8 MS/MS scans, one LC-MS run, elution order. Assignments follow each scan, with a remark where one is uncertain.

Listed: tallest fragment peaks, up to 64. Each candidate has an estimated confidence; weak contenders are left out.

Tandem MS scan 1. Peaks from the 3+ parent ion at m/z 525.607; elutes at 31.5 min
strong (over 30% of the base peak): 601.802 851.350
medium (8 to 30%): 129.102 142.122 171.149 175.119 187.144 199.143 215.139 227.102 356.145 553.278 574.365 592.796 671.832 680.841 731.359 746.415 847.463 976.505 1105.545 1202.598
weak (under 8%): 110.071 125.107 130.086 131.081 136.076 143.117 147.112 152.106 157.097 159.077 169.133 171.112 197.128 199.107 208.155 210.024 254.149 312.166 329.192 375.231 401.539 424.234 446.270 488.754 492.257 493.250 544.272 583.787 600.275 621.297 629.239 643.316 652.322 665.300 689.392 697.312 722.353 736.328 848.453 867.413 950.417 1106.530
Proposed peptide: LTGTPEETGDKATVR (prob. 99%)
Modifications: none | Calculated monoisotopic mass: 1573.7948 Da | Backbone bonds with an ion: 13 of 14
Interpreted peaks: 131.081 (internal TG-CO), 159.077 (internal TG), 171.112 (internal TP-CO), 175.119 (y_1), 187.144 (a_2), 197.128 (b_2-H2O), 199.107 (internal TP), 215.139 (b_2), 227.102 (internal PE), 254.149 (b_3-H2O), 356.145 (internal PEE), 375.231 (y_3), 424.234 (y_8++), 446.270 (y_4), 488.754 (y_9++), 544.272 (y_10-H2O++), 553.278 (y_10++), 574.365 (y_5), 592.796 (y_11-H2O++), 601.802 (y_11++), 629.239 (internal PEETGD), 643.316 (y_12-H2O++), 652.322 (y_12++), 671.832 (y_13-H2O++), 680.841 (y_13++), 689.392 (y_6), 722.353 (y_14-H2O++), 731.359 (y_14++), 746.415 (y_7), 847.463 (y_8), 976.505 (y_9), 1105.545 (y_10), 1202.598 (y_11)

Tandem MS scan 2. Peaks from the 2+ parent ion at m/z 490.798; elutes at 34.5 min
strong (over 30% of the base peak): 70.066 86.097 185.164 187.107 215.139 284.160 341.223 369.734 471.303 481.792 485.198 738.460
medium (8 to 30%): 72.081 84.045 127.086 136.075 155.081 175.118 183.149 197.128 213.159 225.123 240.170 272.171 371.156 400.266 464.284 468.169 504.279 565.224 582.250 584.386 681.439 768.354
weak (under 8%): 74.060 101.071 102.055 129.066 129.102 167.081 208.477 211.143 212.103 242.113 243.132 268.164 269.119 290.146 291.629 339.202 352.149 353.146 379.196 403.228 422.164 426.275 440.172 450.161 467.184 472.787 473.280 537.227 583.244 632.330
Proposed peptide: EIGPIAKPR (prob. 99%)
Modifications: none | Calculated monoisotopic mass: 979.5815 Da | Backbone bonds with an ion: 8 of 8
Interpreted peaks: 70.066 (P immonium), 84.045 (E-H2O immonium), 86.097 (L/I immonium), 102.055 (a_1), 127.086 (internal GP-CO), 155.081 (internal GP), 175.118 (y_1), 183.149 (internal PI-CO), 211.143 (internal PI), 215.139 (a_2), 225.123 (b_2-H2O), 243.132 (b_2), 268.164 (internal IGP), 272.171 (y_2), 339.202 (internal GPIA), 341.223 (y_6++), 369.734 (y_7++), 379.196 (b_4-H2O), 400.266 (y_3), 426.275 (y_8++), 471.303 (y_4), 481.792 (p-H2O++), 584.386 (y_5), 681.439 (y_6), 738.460 (y_7)

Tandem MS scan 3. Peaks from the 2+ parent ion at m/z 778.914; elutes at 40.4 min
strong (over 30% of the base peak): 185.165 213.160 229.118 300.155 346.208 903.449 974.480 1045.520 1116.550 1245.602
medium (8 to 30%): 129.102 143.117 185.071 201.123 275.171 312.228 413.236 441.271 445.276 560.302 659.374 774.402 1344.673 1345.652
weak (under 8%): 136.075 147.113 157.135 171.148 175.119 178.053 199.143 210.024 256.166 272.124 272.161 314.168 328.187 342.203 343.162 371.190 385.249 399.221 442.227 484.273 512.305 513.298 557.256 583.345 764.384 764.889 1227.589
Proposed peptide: LVVEAAAEDVDVAGAK (prob. 99%)
Modifications: none | Calculated monoisotopic mass: 1555.8094 Da | Backbone bonds with an ion: 13 of 15
Interpreted peaks: 129.102 (y_1-H2O), 147.113 (y_1), 171.148 (internal VV-CO), 185.165 (a_2), 199.143 (internal VV), 201.123 (y_2-NH3), 213.160 (b_2), 229.118 (internal VE), 272.124 (internal EAA), 275.171 (y_3), 300.155 (internal VEA), 312.228 (b_3), 328.187 (internal VVE), 343.162 (internal EAAA), 346.208 (y_4), 371.190 (internal VEAA), 441.271 (b_4), 445.276 (y_5), 512.305 (b_5), 560.302 (y_6), 583.345 (b_6), 659.374 (y_7), 774.402 (y_8), 903.449 (y_9), 974.480 (y_10), 1045.520 (y_11), 1116.550 (y_12), 1227.589 (y_13-H2O), 1245.602 (y_13), 1344.673 (y_14)

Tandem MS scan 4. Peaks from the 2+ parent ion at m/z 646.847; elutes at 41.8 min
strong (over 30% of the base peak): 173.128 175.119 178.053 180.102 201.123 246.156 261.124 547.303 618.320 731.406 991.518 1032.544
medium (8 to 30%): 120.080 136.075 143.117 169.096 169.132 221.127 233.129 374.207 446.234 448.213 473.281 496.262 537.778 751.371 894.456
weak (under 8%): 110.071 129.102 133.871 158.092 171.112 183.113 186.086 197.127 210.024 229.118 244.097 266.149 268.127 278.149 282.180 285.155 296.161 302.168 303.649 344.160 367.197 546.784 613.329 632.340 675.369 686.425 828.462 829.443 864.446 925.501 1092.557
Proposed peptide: SLTPYLAVSDAR (prob. 99%)
Modifications: none | Calculated monoisotopic mass: 1291.6772 Da | Backbone bonds with an ion: 8 of 11
Interpreted peaks: 136.075 (Y immonium), 143.117 (internal AV-CO), 158.092 (y_1-NH3), 171.112 (internal AV), 173.128 (a_2), 175.119 (y_1), 183.113 (b_2-H2O), 201.123 (b_2), 233.129 (internal PY-CO), 246.156 (y_2), 261.124 (internal PY), 302.168 (b_3), 344.160 (y_3-NH3), 374.207 (internal PYL), 448.213 (y_4), 496.262 (y_9++), 537.778 (y_10-H2O++), 546.784 (y_10++), 618.320 (y_6), 675.369 (b_6), 731.406 (y_7), 894.456 (y_8), 991.518 (y_9), 1092.557 (y_10)

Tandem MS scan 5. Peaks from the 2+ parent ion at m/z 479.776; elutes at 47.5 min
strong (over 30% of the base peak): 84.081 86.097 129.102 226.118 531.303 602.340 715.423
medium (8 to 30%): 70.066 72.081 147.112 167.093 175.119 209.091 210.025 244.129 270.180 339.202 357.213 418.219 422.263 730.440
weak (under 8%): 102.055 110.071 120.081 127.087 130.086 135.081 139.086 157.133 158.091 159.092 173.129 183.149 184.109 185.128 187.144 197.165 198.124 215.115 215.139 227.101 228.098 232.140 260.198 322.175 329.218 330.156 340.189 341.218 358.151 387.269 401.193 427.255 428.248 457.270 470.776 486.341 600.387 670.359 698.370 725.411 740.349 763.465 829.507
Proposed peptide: DKLALWGR (prob. 99%)
Modifications: none | Calculated monoisotopic mass: 957.5396 Da | Backbone bonds with an ion: 7 of 7
Interpreted peaks: 84.081 (K-NH3 immonium), 86.097 (L/I immonium), 157.133 (internal LA-CO), 158.091 (y_1-NH3), 159.092 (W immonium), 175.119 (y_1), 185.128 (internal LA), 215.115 (y_2-NH3), 226.118 (b_2-H2O), 227.101 (b_2-NH3), 232.140 (y_2), 244.129 (b_2), 329.218 (a_3), 339.202 (b_3-H2O), 340.189 (b_3-NH3), 357.213 (b_3), 401.193 (y_3-NH3), 418.219 (y_3), 422.263 (y_7++), 428.248 (b_4), 531.303 (y_4), 602.340 (y_5), 715.423 (y_6)

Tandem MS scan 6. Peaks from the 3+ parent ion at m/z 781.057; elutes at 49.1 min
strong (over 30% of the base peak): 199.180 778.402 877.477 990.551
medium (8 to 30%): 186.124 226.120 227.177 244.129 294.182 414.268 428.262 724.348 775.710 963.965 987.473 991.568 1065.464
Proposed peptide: ETGKFEDETADKLVAAVNEFK (prob. 60%)
Interpreted peaks: 186.124 (internal GK), 244.129 (internal DK), 294.182 (y_2), 778.402 (y_7), 877.477 (y_8), 990.551 (y_9)

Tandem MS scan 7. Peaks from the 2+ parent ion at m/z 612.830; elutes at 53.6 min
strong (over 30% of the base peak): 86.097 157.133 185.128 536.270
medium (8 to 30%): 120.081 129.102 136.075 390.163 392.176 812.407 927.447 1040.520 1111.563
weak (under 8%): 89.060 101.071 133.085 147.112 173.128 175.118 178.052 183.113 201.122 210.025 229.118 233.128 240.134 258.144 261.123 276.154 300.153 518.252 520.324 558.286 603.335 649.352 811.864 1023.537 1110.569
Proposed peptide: LALDYLPYEK (prob. 99%)
Modifications: none | Calculated monoisotopic mass: 1223.6438 Da | Backbone bonds with an ion: 7 of 9
Interpreted peaks: 86.097 (L/I immonium), 129.102 (y_1-H2O), 136.075 (Y immonium), 147.112 (y_1), 157.133 (a_2), 185.128 (b_2), 201.122 (internal LD-CO), 229.118 (internal LD), 233.128 (internal PY-CO), 258.144 (y_2-H2O), 261.123 (internal PY), 276.154 (y_2), 300.153 (internal ALD), 390.163 (internal PYE), 536.270 (y_4), 558.286 (b_5-H2O), 649.352 (y_5), 927.447 (y_7), 1040.520 (y_8), 1111.563 (y_9)

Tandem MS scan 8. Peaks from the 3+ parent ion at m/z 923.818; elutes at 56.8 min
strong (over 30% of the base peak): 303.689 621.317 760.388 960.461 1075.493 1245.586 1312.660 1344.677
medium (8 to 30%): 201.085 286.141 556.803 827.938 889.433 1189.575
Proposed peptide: KAVDAVNTEIAEAIVGLDAEAQATVDR (prob. 90%)
Modifications: none | Calculated monoisotopic mass: 2768.4192 Da | Backbone bonds with an ion: 9 of 26
Interpreted peaks: 201.085 (internal AE), 556.803 (b_11++), 621.317 (b_12++), 760.388 (y_7), 889.433 (y_8), 960.461 (y_9), 1075.493 (y_10), 1245.586 (y_12), 1312.660 (b_13), 1344.677 (y_13)

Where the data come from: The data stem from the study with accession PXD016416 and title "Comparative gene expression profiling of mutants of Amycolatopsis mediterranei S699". Species: Amycolatopsis mediterranei S699. Proteome profiling compares wild type Amycolatopsis mediterranei S699 with the mutant DCO#34, which produces 24-desmethylrifamycin B, at 42 h and 96 h of growth to study how rifamycin and its analog are made. A strain that does not produce the analog serves as negative control. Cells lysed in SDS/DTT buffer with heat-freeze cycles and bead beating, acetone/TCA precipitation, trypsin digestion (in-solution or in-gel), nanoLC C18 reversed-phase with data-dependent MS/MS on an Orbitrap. Conditions of this sample: material: cells. The peptides result from digestion with trypsin. Mass spectrometer: Q Exactive.